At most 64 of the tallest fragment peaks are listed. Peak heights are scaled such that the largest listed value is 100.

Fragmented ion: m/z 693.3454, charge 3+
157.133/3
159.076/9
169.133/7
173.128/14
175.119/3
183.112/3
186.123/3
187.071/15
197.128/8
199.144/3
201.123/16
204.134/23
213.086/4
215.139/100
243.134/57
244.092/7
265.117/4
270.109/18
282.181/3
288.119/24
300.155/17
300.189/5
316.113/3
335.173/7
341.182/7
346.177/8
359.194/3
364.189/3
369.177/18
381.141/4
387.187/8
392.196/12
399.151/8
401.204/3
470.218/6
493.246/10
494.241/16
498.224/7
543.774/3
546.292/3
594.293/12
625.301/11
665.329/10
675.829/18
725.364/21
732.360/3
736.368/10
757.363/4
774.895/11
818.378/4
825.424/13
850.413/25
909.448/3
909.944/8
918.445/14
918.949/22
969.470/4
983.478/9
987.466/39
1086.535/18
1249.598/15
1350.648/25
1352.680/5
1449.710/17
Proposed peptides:
#1 LEGETVVTYVHNAATTGMGK	very high, 99%
Modified residues: none; Molecular formula: C89H144N24O31S; Mass error: -0.3 ppm; Cleavages seen: 17 of 19; Protein: Elongation factor Ts (tsf, Q5LRZ5); Measured neutral mass: 2077.014 Da; Order not fixed by the main ion series: L1-E2, G19-K20
Fragment annotation: {"204.13": "y2", "335.17": "y3", "392.20": "y4", "493.25": "y5", "594.29": "y6", "665.33": "y7", "736.37": "y8", "850.41": "y9", "987.47": "y10", "494.24": "y10^2+", "1086.54": "y11", "543.77": "y11^2+", "1249.60": "y12", "625.30": "y12^2+", "1350.65": "y13", "675.83": "y13^2+", "1449.71": "y14", "725.36": "y14^2+", "774.90": "y15^2+", "825.42": "y16^2+", "918.45": "y18^2+", "243.13": "b2", "300.16": "b3", "186.12": "y2-H2O", "969.47": "y10-H2O", "909.45": "y18-H2O^2+", "909.94": "y18-NH3^2+", "215.14": "a2", "159.08": "int TG", "173.13": "int TV-CO", "183.11": "int TV-H2O", "187.07": "int EG", "199.14": "int VV", "201.12": "int TV", "265.12": "int TY", "270.11": "int GET-H2O", "282.18": "int TVV-H2O", "288.12": "int GET", "300.19": "int TVV", "316.11": "int EGE", "346.18": "int VTY-H2O", "364.19": "int VTY", "387.19": "int GETV", "918.95": "y18^2+ isotope"}

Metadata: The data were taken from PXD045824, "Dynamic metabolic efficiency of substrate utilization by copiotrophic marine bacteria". Organisms in this study: Alteromonas macleodii and Ruegeria pomeroyi DSS-3. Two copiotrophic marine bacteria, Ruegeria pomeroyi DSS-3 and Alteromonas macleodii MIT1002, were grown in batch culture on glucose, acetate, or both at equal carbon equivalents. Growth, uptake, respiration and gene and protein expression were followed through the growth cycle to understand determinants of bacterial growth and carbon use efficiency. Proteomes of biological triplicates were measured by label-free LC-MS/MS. Digestion of the proteins employed trypsin. Spectra from Orbitrap Fusion.